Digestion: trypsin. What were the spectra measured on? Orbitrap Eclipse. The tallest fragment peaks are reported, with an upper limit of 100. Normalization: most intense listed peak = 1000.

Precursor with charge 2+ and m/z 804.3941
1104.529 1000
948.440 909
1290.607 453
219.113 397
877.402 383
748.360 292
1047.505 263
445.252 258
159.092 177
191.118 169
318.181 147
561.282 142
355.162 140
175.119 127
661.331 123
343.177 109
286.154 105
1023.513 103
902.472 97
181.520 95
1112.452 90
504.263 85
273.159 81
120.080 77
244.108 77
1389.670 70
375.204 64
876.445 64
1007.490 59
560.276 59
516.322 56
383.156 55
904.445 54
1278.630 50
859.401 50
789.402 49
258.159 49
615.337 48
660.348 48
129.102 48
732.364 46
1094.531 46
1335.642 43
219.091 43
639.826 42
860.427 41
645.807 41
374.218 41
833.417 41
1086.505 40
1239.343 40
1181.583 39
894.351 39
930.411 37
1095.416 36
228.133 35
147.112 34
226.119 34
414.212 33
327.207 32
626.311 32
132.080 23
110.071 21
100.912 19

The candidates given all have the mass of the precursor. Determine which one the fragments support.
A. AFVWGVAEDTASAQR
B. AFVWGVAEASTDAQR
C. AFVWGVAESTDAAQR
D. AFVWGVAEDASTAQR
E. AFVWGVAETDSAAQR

Option C, AFVWGVAESTDAAQR. Matched b and y ion counts: 16 for A, 16 for B, 19 for C, 16 for D and 17 for E.

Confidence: 0.99
What each peak is: {"y11": 1104.529, "y9": 948.440, "y12": 1290.607, "b2": 219.113, "y8": 877.402, "y7": 748.360, "y10": 1047.505, "y4": 445.252, "Imm-W": 159.092, "a2": 191.118, "b3": 318.181, "b5": 561.282, "y1": 175.119, "y6": 661.331, "internal VWG": 343.177, "y2-NH3": 286.154, "b4": 504.263, "Imm-F": 120.080, "internal WG": 244.108, "y13": 1389.670, "y5": 560.276, "b6": 660.348, "b8": 860.427, "y12(2+)": 645.807, "y3": 374.218, "internal GVA": 228.133, "internal WGVA": 414.212}